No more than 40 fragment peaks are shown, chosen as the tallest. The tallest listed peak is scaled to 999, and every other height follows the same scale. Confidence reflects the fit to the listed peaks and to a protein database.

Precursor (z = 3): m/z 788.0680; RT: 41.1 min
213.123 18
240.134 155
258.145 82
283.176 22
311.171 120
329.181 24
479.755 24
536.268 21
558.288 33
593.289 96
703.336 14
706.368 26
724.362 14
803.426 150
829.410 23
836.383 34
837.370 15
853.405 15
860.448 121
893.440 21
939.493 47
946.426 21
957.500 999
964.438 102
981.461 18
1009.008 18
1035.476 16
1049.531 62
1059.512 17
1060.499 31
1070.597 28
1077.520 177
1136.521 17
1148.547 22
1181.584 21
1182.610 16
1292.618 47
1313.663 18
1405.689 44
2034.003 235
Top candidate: GVTAPSGTSKYDQIPGPLGSQSSK - high, 90%
PTMs: none; Theoretical neutral mass: 2361.1812 Da; Matched intensity: 78%; Cleavages seen: 10 of 23; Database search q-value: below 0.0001; From protein: Putative trihydroxynaphthalene reductase (tih, A7DWM6); Residues: 3-26; Organism: Sordaria macrospora; Specificity: one end was not made by the enzyme
Ions assigned:
- y10+, 957.500
- y20+, 2034.003
- b3-H2O+, 240.134
- y8+, 803.426
- y9+, 860.448
- b4-H2O+, 311.171
- y6+, 593.289
- b3+, 258.145
- b11+, 1049.531
- b13+, 1292.618
- y10-H2O+, 939.493
- b14+, 1405.689
- internal PSGTSK, 558.288
- y11+, 1070.597
- y7+, 706.368
- b4+, 329.181
- y5+, 536.268
- y13+, 1313.663
- y20-NH3++, 1009.008

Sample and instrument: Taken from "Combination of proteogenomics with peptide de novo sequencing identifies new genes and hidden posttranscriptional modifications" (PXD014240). Organism of origin: Sordaria macrospora. Experimental condition: strain: R19027 (wild type); genotype: wild type; genome: PRJNA391581; material: mycelium; time: 7 days; medium: BMM liquid medium; method: trypsin digestion, pH 8. Proteolytic enzyme: trypsin.